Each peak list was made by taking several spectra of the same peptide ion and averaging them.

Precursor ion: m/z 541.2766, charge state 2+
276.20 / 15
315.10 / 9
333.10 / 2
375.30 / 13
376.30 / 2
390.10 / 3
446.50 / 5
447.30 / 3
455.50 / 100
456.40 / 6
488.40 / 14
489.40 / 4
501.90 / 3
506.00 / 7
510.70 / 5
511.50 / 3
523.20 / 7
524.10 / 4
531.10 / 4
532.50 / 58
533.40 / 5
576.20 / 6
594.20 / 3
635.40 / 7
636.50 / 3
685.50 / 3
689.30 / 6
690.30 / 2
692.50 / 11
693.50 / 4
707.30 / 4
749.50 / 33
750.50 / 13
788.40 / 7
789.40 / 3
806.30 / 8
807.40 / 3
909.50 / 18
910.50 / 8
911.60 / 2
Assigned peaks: {"276.20": "y2 +TR", "375.30": "y3 +V", "488.40": "y4 +L", "635.40": "y5 +F", "692.50": "y6 +G", "749.50": "y7 +G", "909.50": "y8 +C(cam)", "455.50": "y8^2", "333.10": "b3 +ATC(cam)", "390.10": "b4 +G", "594.20": "b6 +GF", "707.30": "b7 +L", "806.30": "b8 +V", "315.10": "b3-H2O", "576.20": "b6-H2O", "689.30": "b7-H2O", "788.40": "b8-H2O", "532.50": "p-H2O^2", "376.30": "y3 13C", "489.40": "y4 13C", "636.50": "y5 13C", "690.30": "b7-H2O 13C", "693.50": "y6 13C", "750.50": "y7 13C", "789.40": "b8-H2O 13C", "807.40": "b8 13C", "910.50": "y8 13C"}
Candidate sequences:
- ATC(cam)GGFLVTR - 99%
Formula: C46H76N14O14S | Matched intensity: 86% | Bonds covered: 7 of 9 | Source protein: Mast cell protease 1 (Mcpt1, P09650) | Position in protein: 48-57 | Order not fixed by the main ion series: A1-T2, T9-R10

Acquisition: The material is from Rattus norvegicus. Method used for fragmentation: CID. MS2 resolution: low (0.5 m/z tolerance).